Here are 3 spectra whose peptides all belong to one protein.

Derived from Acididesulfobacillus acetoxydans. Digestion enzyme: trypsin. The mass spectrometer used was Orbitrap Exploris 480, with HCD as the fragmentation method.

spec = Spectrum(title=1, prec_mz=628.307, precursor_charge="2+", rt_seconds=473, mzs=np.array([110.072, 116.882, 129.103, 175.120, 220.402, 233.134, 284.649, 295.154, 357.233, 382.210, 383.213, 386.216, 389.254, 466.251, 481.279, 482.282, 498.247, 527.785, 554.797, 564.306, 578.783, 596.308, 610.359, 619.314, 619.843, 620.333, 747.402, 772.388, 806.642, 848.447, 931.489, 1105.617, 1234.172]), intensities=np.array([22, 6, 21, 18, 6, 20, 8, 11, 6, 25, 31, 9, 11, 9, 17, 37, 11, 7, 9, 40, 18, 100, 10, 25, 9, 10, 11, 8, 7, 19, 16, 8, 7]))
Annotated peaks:
175.120  y1 +R
389.254  y3 +LT
619.314  y5 +DD
747.402  y6 +K
848.447  y7 +T
498.247  y8++ +M[Oxidation]
554.797  y9++ +L
931.489  y8-CH4SO
466.251  y8-CH4SO++
233.134  a2
596.308  prec-CH4SO++
Proposed sequence: M[Oxidation]LM[Oxidation]TKDDLTR
Certainty: 0.99

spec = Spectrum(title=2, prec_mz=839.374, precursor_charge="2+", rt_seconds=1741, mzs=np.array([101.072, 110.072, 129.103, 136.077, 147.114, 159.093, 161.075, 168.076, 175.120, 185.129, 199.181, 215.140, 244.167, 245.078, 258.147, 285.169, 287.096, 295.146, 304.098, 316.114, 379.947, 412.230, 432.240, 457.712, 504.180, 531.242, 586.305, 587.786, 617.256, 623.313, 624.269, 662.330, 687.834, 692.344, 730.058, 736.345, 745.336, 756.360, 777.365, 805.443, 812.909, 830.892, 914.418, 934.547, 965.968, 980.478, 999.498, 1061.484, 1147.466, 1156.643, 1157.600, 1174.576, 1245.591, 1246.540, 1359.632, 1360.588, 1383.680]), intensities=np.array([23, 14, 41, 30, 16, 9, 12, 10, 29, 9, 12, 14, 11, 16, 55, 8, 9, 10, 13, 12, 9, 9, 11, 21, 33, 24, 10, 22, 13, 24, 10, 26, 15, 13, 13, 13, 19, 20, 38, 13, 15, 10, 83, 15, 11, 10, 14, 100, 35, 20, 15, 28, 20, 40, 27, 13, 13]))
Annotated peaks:
175.120  y1 +R
432.240  y3 +AW
662.330  y5 +TE
777.365  y6 +D
914.418  y7 +H
457.712  y7++
1061.484  y8 +F
531.242  y8++
1174.576  y9 +I
587.786  y9++
1245.591  y10 +A
623.313  y10++
687.834  y11++ +E
745.336  y12++ +D
304.098  b3 +GMD
504.180  b5 +EA
617.256  b6 +I
736.345  y12-H2O++
161.075  a2
185.129  AI internal
245.078  DE internal
316.114  DEA internal
110.072  immonium H
159.093  immonium W
Proposed sequence: GMDEAIFHDTEAWR
Certainty: 0.99

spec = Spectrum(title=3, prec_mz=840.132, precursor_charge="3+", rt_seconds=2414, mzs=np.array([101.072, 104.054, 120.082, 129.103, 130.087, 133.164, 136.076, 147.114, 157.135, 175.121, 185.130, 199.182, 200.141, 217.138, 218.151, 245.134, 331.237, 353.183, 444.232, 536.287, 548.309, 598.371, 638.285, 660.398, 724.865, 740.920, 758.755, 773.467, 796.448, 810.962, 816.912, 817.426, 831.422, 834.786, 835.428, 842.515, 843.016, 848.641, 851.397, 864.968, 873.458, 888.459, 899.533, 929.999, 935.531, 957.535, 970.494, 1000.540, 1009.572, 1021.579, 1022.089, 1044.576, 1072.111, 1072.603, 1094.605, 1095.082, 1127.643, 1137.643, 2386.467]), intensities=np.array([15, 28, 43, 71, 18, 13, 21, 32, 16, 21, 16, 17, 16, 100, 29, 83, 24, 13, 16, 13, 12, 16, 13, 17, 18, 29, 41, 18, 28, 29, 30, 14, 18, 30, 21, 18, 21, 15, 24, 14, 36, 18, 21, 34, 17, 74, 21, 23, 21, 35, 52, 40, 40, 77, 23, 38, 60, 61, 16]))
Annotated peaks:
147.114  y1 +K
218.151  y2 +A
331.237  y3 +L
660.398  y6 +LTD
842.515  y15++
957.535  y17++ +DD
1021.579  y18++ +K
1072.111  y19++ +T
1137.643  y20++ +M
758.755  y20+++
796.448  y21+++ +L
245.134  b2 +ML
816.912  b14++
873.458  b15++ +L
929.999  b16++ +L
129.103  y1-H2O
130.087  y1-NH3
200.141  y2-H2O
217.138  a2
101.072  immonium Q
104.054  immonium M
843.016  y15++ M+1
1022.089  y18++ M+1
1072.603  y19++ M+1
Proposed sequence: MLMTKDDLTRDQALLLLTDLAK
Certainty: 0.99

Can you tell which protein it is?
Cytosolic protein (DEACI_0978, A0A8S0W9E1).

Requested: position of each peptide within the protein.
MLMTKDDLTR (1-10), MLMTKDDLTRDQALLLLTDLAK (1-22), GMDEAIFHDTEAWR (40-53).

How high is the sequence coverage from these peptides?
Coverage by residue: 36 of 171 (21%).